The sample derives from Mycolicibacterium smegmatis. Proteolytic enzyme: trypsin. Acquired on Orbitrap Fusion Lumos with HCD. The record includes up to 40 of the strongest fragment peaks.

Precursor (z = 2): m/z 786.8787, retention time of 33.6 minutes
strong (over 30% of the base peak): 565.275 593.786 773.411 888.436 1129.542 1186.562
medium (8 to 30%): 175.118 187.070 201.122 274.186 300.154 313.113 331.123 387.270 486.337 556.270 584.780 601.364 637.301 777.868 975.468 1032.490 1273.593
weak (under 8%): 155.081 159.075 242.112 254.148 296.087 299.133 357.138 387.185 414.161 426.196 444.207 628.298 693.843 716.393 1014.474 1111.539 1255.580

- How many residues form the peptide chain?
  Length: 16 residues.

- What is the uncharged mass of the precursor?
  A neutral mass of 1571.743 Da follows from (m/z − 1.00728) × 2.

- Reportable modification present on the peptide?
  No, none to report.

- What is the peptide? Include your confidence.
  GEISGPGSDGDDVLVR
Reliability: 99%

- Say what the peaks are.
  {"155.081": "int. GP", "159.075": "a2", "175.118": "y1", "187.070": "b2", "201.122": "int. IS", "242.112": "int. SGP", "274.186": "y2", "299.133": "int. SGPG", "300.154": "b3", "357.138": "int. PGSD", "387.185": "b4", "387.270": "y3", "414.161": "int. PGSDG", "426.196": "b5-H2O", "444.207": "b5", "486.337": "y4", "556.270": "y11-H2O++", "565.275": "y11++", "584.780": "y12-H2O++", "593.786": "y12++", "601.364": "y5", "628.298": "y13-H2O++", "637.301": "y13++", "693.843": "y14++", "716.393": "y6", "773.411": "y7", "777.868": "parent-H2O++", "888.436": "y8", "975.468": "y9", "1014.474": "y10-H2O", "1032.490": "y10", "1111.539": "y11-H2O", "1129.542": "y11", "1186.562": "y12", "1255.580": "y13-H2O", "1273.593": "y13"}

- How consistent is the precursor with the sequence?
  From the calculated m/z, 786.8786, an error of +0.1 ppm follows.

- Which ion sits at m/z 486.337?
  The peak at m/z 486.337 comes from y4, that is, the last 4 residues (VLVR), charge 1+.

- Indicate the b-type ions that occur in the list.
  b2, b3, b4 and b5.